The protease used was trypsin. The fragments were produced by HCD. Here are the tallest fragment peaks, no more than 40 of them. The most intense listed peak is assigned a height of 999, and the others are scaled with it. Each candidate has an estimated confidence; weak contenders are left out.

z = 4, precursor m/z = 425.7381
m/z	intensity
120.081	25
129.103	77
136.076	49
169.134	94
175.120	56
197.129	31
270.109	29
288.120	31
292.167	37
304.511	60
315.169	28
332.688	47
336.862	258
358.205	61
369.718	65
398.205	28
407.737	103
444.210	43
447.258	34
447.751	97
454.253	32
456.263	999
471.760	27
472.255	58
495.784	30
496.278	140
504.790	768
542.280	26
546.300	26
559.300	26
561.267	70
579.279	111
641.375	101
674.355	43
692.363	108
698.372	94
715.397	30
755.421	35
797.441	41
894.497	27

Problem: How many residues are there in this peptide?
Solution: Its length is 15 residues.

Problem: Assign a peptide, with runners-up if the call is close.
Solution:
#1 YKGETLPPVGVNRNR, 0.99

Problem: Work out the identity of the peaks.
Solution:
y1: 175.120
y6: 715.397
y6^2: 358.205
y7^2: 407.737
y8^2: 456.263
y8^3: 304.511
y9^2: 504.790
y9^3: 336.862
b2: 292.167
b5: 579.279
b6: 692.363
y4-NH3: 542.280
y6-NH3: 698.372
y7-NH3: 797.441
y8-NH3: 894.497
y8-NH3^2: 447.751
y9-NH3^2: 496.278
b5-H2O: 561.267
b6-H2O: 674.355
int PV-CO: 169.134
int PV: 197.129
int GET-H2O: 270.109
int GET: 288.120
int KGE: 315.169
immonium Y: 136.076

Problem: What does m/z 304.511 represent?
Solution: That's y8^3 at m/z 304.511, in other words the last 8 residues (PVGVNRNR), charge 3+.

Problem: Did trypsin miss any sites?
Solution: Missed cleavage count: 2; located after K2 and R13.

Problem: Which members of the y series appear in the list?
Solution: y1, y6, y7, y8 and y9.